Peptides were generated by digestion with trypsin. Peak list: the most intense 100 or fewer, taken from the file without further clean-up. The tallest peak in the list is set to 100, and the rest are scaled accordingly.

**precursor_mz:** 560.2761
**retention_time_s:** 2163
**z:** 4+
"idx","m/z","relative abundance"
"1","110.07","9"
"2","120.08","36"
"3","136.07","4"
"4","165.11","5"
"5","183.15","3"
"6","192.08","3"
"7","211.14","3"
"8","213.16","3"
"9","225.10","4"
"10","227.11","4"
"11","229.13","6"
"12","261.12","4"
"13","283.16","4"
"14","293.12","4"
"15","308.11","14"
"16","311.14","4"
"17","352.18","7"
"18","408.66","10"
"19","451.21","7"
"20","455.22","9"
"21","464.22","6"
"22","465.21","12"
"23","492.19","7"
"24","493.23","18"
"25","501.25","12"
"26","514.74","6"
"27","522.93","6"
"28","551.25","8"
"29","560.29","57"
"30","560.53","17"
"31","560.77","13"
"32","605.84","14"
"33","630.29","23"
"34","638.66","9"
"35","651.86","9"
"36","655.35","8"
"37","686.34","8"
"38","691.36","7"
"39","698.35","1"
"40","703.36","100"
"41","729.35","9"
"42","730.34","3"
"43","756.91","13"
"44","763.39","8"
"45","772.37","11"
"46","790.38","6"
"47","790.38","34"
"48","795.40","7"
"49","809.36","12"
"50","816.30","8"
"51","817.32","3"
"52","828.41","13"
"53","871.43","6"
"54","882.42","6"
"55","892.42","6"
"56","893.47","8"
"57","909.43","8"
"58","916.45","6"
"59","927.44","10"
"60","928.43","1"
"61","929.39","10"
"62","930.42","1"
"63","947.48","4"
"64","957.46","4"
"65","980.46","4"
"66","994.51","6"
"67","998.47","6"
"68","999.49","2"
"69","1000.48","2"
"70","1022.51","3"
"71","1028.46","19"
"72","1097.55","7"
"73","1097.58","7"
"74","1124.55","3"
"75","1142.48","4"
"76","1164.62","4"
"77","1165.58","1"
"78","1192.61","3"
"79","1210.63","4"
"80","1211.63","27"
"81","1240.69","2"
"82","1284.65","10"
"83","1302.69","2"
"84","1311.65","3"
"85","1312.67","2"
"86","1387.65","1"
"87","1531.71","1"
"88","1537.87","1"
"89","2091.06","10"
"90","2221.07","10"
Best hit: FC(cam)QQHDIVIVAHSPLGTC(cam)R
P(correct): 0.99
Could also be: none close
PTMs: carbamidomethylation on C2 and carbamidomethylation on C18
Elemental formula: C96H152N30O28S2
Calculated mass: 2237.0834 Da
Mass error: -3.6 ppm
Matched intensity: 45%
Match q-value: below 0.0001
Residues whose order the peaks leave open: Q3-D6, P14-L15, G16-R19
Assignments:
703.36  y6
120.08  immonium F
790.38  y7
1028.46  b8
493.23  y4
308.11  b2
772.37  y7-18
408.66  b6^2
927.44  y8
929.39  b7
2091.06  y18
110.07  immonium H
455.22  y8-18^2
816.30  b6
893.47  y16-17^2
655.35  y12^2
909.43  y8-18
1097.55  y10
352.18  y6^2
998.47  y9
464.22  y8^2
514.74  b8^2
1210.63  y11
225.10  internal HS
980.46  y9-18
213.16  internal IV
1192.61  y11-18
1311.65  b11